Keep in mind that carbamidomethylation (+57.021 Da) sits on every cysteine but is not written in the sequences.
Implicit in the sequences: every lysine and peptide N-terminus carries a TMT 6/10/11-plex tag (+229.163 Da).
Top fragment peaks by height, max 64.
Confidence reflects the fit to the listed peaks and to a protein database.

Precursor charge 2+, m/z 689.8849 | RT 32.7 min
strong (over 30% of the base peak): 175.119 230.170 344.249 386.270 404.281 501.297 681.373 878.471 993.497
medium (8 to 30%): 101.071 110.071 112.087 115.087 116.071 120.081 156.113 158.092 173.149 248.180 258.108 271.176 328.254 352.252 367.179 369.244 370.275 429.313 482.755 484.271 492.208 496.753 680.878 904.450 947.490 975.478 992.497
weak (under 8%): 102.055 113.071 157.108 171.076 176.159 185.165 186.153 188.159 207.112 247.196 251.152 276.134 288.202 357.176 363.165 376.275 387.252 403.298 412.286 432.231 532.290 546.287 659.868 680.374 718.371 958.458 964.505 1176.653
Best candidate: RDSFQEVLR
Probability: 0.99
Chemical formula: C57[13C]4H100N17[15N]O18
Calculated monoisotopic mass: 1377.7568 Da
Matched intensity: 60%
Cleavages seen: 6 of 8
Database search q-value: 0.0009
Protein match: Collagen alpha-3(VI) chain (COL6A3, P12111)
Protein's organism: Homo sapiens
Neutral mass: 1377.755 Da
Assigned peaks: Imm-Q 101.071, Imm-E 102.055, Imm-R-NH3 112.087, Imm-F 120.081, y1-H2O+ 157.108, y1-NH3+ 158.092, y1+ 175.119, intact tag 230.170, int. QE 258.108, y2-NH3+ 271.176, int. FQ 276.134, y2+ 288.202, int. QEV 357.176, int. SFQ 363.165, b1+ 386.270, b5++ 432.231, b2-NH3+ 484.271, int. SFQE 492.208, b6++ 496.753, b2+ 501.297, b7++ 546.287, precursor-H2O++ 680.878, precursor-NH3++ 681.373, b4-NH3+ 718.371, y7+ 878.471, a6+ 964.505, b6-NH3+ 975.478, b6+ 992.497, y8+ 993.497

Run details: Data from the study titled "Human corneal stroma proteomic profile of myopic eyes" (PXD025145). Sampled organism(s): Homo sapiens. Sample details: run type: fraction series; material: corneal stroma tissue (surgical lenticule); clinical group: myopia; tmt channels: low myopia (3 pools) and high myopia (3 pools); fraction: fraction 5. Proteolytic enzyme: trypsin. For these measurements the instrument was Q Exactive and fragmentation was done by HCD.